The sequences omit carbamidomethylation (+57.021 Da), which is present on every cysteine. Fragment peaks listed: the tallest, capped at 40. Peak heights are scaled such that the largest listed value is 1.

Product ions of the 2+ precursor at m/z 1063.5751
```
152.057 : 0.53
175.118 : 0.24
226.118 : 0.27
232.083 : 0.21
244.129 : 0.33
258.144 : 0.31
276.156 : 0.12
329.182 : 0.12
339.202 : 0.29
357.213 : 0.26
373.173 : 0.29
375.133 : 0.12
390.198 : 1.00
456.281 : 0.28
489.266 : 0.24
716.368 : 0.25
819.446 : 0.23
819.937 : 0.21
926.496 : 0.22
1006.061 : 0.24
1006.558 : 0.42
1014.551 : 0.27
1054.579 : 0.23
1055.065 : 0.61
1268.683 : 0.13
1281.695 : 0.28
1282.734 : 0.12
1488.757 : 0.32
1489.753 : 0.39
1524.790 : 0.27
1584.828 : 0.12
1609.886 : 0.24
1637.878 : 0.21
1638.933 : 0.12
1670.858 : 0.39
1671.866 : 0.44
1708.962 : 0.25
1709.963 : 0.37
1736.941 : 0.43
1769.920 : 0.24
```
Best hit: DKLVSSEVRPAVENLVNEK, 0.99
Chemical formula: C91H156N26O32; Calculated monoisotopic mass: 2125.1379 Da; Precursor mass error: -1.1 ppm; Backbone bonds with an ion: 11 of 18; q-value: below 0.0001; Protein: DNA gyrase subunit B (gyrB, Q5LWU8); Protein positions: 346-364; Measured neutral mass: 2125.136 Da
Annotated peaks: 226.118 b2-H2O; 244.129 b2; 258.144 y2-H2O; 276.156 y2; 339.202 b3-H2O; 357.213 b3; 373.173 y3-NH3; 390.198 y3; 456.281 b4; 489.266 y4; 819.446 b15^2+; 926.496 y8-H2O; 1006.061 y18^2+; 1006.558 y18^2+ 13C; 1014.551 b9; 1054.579 parent-H2O^2+; 1055.065 parent-NH3^2+; 1268.683 y11; 1281.695 b12; 1524.790 b14; 1609.886 a15; 1637.878 b15; 1670.858 y15; 1671.866 y15 13C; 1708.962 a16; 1709.963 a16 13C; 1736.941 b16; 1769.920 y16

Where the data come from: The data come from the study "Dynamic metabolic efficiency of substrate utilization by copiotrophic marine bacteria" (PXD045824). Species listed for the study: Alteromonas macleodii and Ruegeria pomeroyi DSS-3. Sample details: strain: DSS-3; material: cells; medium: glucose + acetate. The proteins had been digested by trypsin. The mass spectrometer was Orbitrap Fusion.